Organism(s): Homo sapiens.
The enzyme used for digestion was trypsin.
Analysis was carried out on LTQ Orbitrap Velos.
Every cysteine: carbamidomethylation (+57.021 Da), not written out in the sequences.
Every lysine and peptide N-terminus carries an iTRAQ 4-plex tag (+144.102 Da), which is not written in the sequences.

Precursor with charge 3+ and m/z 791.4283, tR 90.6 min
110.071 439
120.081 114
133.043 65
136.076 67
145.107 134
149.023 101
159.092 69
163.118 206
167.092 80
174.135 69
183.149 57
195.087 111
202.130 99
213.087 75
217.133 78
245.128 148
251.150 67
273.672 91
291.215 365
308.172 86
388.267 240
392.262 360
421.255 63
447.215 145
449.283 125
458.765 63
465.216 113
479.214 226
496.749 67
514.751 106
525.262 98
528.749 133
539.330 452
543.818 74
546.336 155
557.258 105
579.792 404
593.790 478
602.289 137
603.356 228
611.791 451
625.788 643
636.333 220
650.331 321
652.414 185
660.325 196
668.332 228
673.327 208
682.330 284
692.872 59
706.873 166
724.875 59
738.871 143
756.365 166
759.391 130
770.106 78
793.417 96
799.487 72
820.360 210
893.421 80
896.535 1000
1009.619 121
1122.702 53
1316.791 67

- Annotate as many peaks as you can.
  y1 291.215, y2 392.262, y3 539.330, y4 652.414, y5 799.487, y6 896.535, y7 1009.619, y8 1122.702, y10 1316.791, b1 202.130, b5 602.289, b6 673.327, b7 820.360, b8++ 479.214, b9++ 528.749, b10++ 557.258, b11++ 625.788, b12++ 682.330, b13++ 738.871, b7-CH4SO 756.365, b8-CH4SO 893.421, a1 174.135, GH-CO internal 167.092, GH internal 195.087, PF-CO internal 217.133, PF internal 245.128, HL internal 251.150, GHL internal 308.172, GHLI internal 421.255, immonium H 110.071, immonium F 120.081, cleaved tag 145.107

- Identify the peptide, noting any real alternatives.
  GPSSEAM[Oxidation]HVGHLIPFIFTK (0.99)